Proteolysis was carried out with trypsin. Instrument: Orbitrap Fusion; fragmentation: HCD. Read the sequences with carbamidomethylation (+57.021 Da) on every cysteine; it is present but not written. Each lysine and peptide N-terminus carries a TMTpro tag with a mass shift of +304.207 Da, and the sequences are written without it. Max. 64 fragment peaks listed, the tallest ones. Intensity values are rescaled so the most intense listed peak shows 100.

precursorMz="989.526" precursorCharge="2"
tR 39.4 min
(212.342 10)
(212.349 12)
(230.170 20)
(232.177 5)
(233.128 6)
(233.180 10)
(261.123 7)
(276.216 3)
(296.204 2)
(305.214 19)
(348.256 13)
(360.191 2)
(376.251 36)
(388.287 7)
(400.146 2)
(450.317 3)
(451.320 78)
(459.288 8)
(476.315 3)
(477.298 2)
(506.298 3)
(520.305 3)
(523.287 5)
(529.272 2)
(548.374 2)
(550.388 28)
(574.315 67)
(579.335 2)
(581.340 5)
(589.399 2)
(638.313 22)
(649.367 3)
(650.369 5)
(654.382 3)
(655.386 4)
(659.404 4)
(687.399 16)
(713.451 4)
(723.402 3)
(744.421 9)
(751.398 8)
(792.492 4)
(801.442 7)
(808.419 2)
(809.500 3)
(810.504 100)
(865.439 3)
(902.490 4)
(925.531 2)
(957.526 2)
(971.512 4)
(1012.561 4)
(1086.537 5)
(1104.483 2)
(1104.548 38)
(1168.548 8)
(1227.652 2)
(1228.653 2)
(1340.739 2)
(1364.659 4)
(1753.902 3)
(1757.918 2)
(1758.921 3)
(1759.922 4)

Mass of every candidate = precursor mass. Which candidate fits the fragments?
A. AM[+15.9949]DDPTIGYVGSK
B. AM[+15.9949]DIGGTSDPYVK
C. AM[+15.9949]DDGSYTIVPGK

Answer: B
Matching b and y ions: 5 for A, 15 for B and 5 for C.

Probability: 99%
Annotated peaks:
233.128  int. PY-CO
261.123  int. PY
305.214  whole tag
348.256  a1
360.191  int. PYV
376.251  b1
451.320  y1
459.288  b2-CH4SO
523.287  b2
550.388  y2
574.315  b3-CH4SO
638.313  b3
687.399  b4-CH4SO
713.451  y3
723.402  a4
744.421  b5-CH4SO
751.398  b4
792.492  y4-H2O
801.442  b6-CH4SO
808.419  b5
810.504  y4
865.439  b6
902.490  b7-CH4SO
925.531  y5
957.526  prec-CH4SO 2+
1012.561  y6
1104.548  b9-CH4SO
1168.548  b9
1227.652  y9
1228.653  y9 isotope
1340.739  y10
1364.659  b11-CH4SO